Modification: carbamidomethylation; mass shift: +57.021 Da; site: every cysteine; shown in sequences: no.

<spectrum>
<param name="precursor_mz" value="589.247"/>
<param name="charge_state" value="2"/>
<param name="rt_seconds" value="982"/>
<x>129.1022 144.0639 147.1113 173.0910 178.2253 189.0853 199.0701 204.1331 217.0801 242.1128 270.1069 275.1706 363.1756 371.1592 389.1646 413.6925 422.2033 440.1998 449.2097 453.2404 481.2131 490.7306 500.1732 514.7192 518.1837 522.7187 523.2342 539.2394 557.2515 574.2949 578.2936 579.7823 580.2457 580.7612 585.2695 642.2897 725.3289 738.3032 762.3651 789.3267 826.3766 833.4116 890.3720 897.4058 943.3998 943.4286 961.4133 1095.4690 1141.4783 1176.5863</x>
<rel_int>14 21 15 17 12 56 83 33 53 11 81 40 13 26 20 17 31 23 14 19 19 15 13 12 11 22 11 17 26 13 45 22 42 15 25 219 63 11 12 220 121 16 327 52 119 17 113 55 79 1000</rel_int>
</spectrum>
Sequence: DTATM[Oxidation]GYM[Oxidation]AGK
Reliability: 99%
Not ruled out: none found
Formula: C47H76N12O19S2
Theoretical neutral mass: 1176.4791 Da
Bonds covered: 9 of 10
Protein: Heat shock protein 83 (Hsp83, P02828)
Location: 606-616
Protein's organism: Drosophila melanogaster
Precursor neutral mass: 1176.479 Da
Fragment assignments: 129.1022 = y(1)-H2O+, 147.1113 = y(1)+, 173.0910 = int. TA, 189.0853 = a(2)+, 199.0701 = b(2)-H2O+, 204.1331 = y(2)+, 217.0801 = b(2)+, 270.1069 = b(3)-H2O+, 275.1706 = y(3)+, 371.1592 = b(4)-H2O+, 389.1646 = b(4)+, 422.2033 = y(4)+, 449.2097 = y(9)-CH4SO++, 481.2131 = y(9)++, 518.1837 = b(5)-H2O+, 522.7187 = y(10)-H2O++, 578.2936 = y(6)-CH4SO+, 580.2457 = precursor-H2O++, 585.2695 = y(5)+, 642.2897 = y(6)+, 725.3289 = y(7)-CH4SO+, 789.3267 = y(7)+, 826.3766 = y(8)-CH4SO+, 890.3720 = y(8)+, 897.4058 = y(9)-CH4SO+, 943.3998 = y(9)-H2O+, 961.4133 = y(9)+

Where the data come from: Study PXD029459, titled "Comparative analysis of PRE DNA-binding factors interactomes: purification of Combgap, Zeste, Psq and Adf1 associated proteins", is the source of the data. The biological material was derived from Drosophila melanogaster. Conditions of this sample: strain: S2 cells; material: nuclear extract; extract: immunoprecipitation eluate. Enzyme used for proteolysis: trypsin. MS used: Orbitrap Fusion Lumos.